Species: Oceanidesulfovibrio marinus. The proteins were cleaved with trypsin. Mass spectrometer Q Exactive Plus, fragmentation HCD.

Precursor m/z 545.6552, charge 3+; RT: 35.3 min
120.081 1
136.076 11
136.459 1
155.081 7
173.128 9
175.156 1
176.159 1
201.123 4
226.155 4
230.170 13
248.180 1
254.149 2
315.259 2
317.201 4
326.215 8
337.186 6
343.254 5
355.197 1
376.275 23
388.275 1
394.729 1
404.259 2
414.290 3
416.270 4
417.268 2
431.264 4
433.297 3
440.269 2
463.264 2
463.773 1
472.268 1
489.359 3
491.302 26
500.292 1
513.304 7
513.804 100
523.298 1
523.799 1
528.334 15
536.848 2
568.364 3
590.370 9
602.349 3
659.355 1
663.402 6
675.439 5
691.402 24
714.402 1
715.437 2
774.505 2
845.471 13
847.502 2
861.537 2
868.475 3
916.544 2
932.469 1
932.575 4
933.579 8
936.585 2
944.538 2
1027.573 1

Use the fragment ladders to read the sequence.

For the precursor at m/z 545.6552 in charge state 3+, the neutral mass is 1633.944 Da.

y series, C-terminal end first, starting from the mass of water plus a proton (19.018):
y1 376.275: +357.257 = K(+229.16)
y2 491.302: +115.027 = D
y3 590.370: +99.068 = V
y(n) 847.502: +257.132 = maybe A + W, or R + T; order not shown
Subtracting the last y ion from MH+: 787.45 = a stretch that the mass alone does not identify

b series (read from the N-terminus; start 1.007, a proton):
b1 343.254: +342.247 = L/I with the terminal +229.16
b2 414.290: +71.036 = A
b3 528.334: +114.044 = N
b4 691.402: +163.068 = Y
b6 845.471: +154.069 = maybe G + P; order not shown
b7 944.538: +99.067 = V

Joining the ladders at b 691.402 and y 847.502: 97.05 = P
Joining the ladders at b 845.471 and y 847.502: 57.01 = G
Joining the ladders at b 944.538 and y 590.370: 101.05 = T

The matched peptide is (+229.16)-IANYPGVTVDK(+229.16), calculated mass 1633.945 Da. Telling L from I takes more than these masses.

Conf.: 99%
Peak assignments:
- 136.076: imm(Y)
- 230.170: tag ion
- 254.149: int(PGV)
- 315.259: a1
- 343.254: b1
- 355.197: int(PGVT)
- 376.275: y1
- 414.290: b2
- 463.773: y7-H2O²⁺
- 491.302: y2
- 528.334: b3
- 590.370: y3
- 663.402: a4
- 691.402: b4
- 845.471: b6
- 847.502: y6
- 916.544: a7
- 944.538: b7
- 1027.573: b8-H2O